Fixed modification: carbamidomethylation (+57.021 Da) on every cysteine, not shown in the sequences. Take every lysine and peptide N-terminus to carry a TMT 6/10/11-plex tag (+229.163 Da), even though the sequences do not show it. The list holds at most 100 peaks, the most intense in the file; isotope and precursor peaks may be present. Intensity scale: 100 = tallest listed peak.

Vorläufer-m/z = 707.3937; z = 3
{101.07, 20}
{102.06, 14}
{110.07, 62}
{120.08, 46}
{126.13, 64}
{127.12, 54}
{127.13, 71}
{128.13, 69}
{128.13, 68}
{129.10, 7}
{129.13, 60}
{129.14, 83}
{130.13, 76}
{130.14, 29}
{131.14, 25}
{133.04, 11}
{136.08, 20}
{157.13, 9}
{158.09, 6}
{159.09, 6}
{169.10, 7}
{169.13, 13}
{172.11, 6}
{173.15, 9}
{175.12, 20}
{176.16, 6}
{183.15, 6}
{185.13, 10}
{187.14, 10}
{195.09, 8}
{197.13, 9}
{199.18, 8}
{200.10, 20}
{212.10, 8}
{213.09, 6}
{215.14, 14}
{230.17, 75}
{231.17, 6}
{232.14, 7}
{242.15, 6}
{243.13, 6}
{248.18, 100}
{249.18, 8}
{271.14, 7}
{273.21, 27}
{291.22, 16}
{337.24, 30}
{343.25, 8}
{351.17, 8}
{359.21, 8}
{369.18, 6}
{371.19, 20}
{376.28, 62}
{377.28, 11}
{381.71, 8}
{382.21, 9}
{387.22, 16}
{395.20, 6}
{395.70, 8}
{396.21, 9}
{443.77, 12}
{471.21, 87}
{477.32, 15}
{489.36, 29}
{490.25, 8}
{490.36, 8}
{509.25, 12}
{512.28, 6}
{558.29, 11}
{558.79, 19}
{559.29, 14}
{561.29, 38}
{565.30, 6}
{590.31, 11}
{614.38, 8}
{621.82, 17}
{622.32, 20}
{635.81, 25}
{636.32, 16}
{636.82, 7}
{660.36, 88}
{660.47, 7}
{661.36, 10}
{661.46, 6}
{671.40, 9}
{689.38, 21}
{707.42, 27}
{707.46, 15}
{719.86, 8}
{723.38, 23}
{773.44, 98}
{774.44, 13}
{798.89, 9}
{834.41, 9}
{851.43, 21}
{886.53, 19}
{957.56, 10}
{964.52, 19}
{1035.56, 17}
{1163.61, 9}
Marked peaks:
* 175.12 = y1
* 232.14 = y2
* 395.20 = y3
* 509.25 = y4
* 622.32 = y5
* 723.38 = y6
* 851.43 = y7
* 964.52 = y8
* 1035.56 = y9
* 1163.61 = y10
* 359.21 = b1
* 490.25 = b2
* 561.29 = b3
* 660.36 = b4
* 773.44 = b5
* 886.53 = b6
* 957.56 = b7
* 158.09 = y1-17
* 834.41 = y7-17
* 271.14 = internal AQA
* 101.07 = immonium Q
* 102.06 = immonium E
* 136.08 = immonium Y
* 230.17 = intact tag
* 126.13 = tag reporter
* 127.12 = tag reporter
* 127.13 = tag reporter
* 128.13 = tag reporter
* 128.13 = tag reporter
* 129.13 = tag reporter
* 129.14 = tag reporter
* 130.13 = tag reporter
* 130.14 = tag reporter
* 131.14 = tag reporter
* 231.17 = intact tag M+1
* 661.36 = b4 M+1
* 774.44 = b5 M+1
Peptide call: EMAVLIAQALQTINYGR
Match confidence: high
Mods: only the fixed ones
Molecular formula: C91[13C]4H159N24[15N]O27S
Theoretical neutral mass: 2119.1663 Da
Mass error: -3.3 ppm
Matched intensity: 54%
Bonds covered: 16 of 16
Taxon: Mus musculus
Measured neutral mass: 2119.159 Da
Stretches of unproven order: none

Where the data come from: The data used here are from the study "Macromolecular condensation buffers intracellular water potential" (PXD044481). Species of origin: Mus musculus. The proteins underwent trypsin digestion. Fragmentation by HCD; spectra measured on Q Exactive.